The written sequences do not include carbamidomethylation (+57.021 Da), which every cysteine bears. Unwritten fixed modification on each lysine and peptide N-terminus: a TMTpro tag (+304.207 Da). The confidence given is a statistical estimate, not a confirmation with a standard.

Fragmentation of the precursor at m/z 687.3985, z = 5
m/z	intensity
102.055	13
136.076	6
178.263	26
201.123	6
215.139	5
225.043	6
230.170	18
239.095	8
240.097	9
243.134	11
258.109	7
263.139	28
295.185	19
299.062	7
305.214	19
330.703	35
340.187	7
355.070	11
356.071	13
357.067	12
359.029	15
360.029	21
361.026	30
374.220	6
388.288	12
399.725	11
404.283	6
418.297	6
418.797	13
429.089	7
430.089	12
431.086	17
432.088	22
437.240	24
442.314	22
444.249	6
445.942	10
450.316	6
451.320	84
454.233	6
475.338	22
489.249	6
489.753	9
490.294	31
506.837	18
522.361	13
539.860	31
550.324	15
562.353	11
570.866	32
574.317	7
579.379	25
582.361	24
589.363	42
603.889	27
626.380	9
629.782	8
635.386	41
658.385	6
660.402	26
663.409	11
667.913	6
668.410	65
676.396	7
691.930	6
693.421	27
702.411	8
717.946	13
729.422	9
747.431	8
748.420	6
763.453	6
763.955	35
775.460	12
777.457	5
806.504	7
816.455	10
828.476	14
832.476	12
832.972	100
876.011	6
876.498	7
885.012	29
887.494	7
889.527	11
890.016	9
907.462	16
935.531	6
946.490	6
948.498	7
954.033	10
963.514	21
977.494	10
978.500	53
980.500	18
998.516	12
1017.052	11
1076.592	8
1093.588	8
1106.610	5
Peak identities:
y1 +K	451.320
y2²⁺ +K	442.314
y3²⁺ +E	506.837
y4²⁺ +Q	570.866
y5²⁺ +E	635.386
y6²⁺ +L	691.930
y8²⁺ +GS	763.955
y9²⁺ +E	828.476
y10²⁺ +L	885.012
b1 +V	404.283
b2²⁺ +K	418.797
b3²⁺ +L	475.338
b4²⁺ +E	539.860
b5²⁺ +Q	603.889
b6²⁺ +Q(deam)	668.410
b7²⁺ +V	717.946
b8²⁺ +D	775.460
b9²⁺ +D	832.972
b11²⁺ +LE	954.033
y4-NH3²⁺	562.353
y5-H2O²⁺	626.380
y10-H2O²⁺	876.011
y10-NH3²⁺	876.498
b13-H2O²⁺	1017.052
E immonium	102.055
tag ion	305.214
Interpretation: VKLEQQ(deam)VDDLEGSLEQEKK
Chance of being right: 95%
Share of listed intensity explained: 40%
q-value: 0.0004
Precursor neutral mass: 3431.956 Da
Stretches of unproven order: G12-S13

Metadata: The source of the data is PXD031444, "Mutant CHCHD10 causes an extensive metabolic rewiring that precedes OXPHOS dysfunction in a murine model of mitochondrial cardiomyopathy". The sample material stems from Mus musculus. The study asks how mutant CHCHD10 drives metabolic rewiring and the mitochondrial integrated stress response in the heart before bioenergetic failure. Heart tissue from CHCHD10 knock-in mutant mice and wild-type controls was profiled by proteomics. Recorded for this sample: material: heart. Digestion of the proteins employed trypsin. Spectra from Orbitrap Fusion Lumos, fragmentation method HCD.